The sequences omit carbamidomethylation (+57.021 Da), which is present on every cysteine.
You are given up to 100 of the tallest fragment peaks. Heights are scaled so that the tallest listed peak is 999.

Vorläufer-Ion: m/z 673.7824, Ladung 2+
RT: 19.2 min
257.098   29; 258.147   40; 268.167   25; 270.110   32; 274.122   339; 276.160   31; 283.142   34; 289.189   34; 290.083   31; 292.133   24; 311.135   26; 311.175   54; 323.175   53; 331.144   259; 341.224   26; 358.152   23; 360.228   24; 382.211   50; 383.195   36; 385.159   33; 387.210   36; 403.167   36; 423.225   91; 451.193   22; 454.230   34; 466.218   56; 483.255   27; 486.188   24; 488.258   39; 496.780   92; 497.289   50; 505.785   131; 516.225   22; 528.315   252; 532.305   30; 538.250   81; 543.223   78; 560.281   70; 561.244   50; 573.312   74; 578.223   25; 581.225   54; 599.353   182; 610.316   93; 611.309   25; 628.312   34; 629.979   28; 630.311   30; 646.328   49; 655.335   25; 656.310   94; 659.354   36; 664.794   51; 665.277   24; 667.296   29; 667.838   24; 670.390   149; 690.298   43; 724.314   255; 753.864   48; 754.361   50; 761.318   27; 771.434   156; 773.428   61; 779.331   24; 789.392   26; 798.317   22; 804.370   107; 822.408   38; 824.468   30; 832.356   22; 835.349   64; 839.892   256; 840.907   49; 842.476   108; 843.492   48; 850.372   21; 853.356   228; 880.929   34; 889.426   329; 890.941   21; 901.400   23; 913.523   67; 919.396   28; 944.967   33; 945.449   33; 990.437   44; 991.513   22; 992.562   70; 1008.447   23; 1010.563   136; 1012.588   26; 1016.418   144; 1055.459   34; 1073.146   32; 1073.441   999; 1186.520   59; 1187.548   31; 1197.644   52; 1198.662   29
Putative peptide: CLGYEGEDFEK
Conf.: 99%
Chemical formula: C58H83N13O22S
Theoretical neutral mass: 1345.5496 Da
Precursor error: +0.5 ppm
Intensity explained: 35%
Bond coverage: 8 of 10
Protein's organism: Myxococcus xanthus
Observed mass: 1345.550 Da
Assignments: 258.147 = y2-H2O | 274.122 = b2 | 331.144 = b3 | 423.225 = y3 | 538.250 = y4 | 665.277 = precursor-NH3++ | 667.296 = y5 | 724.314 = y6 | 835.349 = y7-H2O | 853.356 = y7 | 1016.418 = y8 | 1073.441 = y9 | 1186.520 = y10
Likely also present: GFSTDEAAASAPAATAAPAAAAK (3+), giving 289.189 = y3 | 528.315 = y6 | 599.353 = y7 | 670.390 = y8 | 771.434 = y9 | 842.476 = y10 | 1010.563 = y12

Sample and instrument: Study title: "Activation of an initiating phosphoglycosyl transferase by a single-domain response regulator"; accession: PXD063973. The sample derives from Myxococcus xanthus DK 1622. The sample: strain: DK1622 background; material: cells. Digest: trypsin. MS2 spectra: HCD, acquired on Orbitrap Exploris 480.